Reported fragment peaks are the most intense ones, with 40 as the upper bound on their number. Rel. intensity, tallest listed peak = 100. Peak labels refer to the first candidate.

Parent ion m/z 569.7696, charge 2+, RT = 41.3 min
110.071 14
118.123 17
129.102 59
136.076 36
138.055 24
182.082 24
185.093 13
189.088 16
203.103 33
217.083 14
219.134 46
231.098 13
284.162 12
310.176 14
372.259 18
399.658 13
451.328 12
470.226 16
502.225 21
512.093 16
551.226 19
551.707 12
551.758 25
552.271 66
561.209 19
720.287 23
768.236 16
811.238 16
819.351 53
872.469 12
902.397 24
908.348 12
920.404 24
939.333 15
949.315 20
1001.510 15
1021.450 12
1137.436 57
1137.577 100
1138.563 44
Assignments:
219.134,y2+ +TV
217.083,b2+ +SE
720.287,b6+
819.351,b7+ +V
920.404,b8+ +T
1021.450,b9+ +T
902.397,b8-H2O+
502.225,b9-H2O++
189.088,a2+
Peptide call: SEDKEMVTTV [confident, 99%]
PTMs: none; Cleavages seen: 5 of 9; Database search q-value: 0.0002; Organism: Homo sapiens; Measured neutral mass: 1137.525 Da; Stretches of unproven order: S1-E2, D3-M6

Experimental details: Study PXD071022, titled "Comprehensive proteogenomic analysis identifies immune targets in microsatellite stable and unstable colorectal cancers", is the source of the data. Material from Homo sapiens was analysed. Conditions of this sample: material: primary tumor tissue (large intestine); clinical group: mucinous adenocarcinoma; extract: HLA class I peptides (W6/32 immunoprecipitation). The experiment did not involve protease digestion of the sample. The mass spectrometer used for acquisition was Orbitrap Ascend.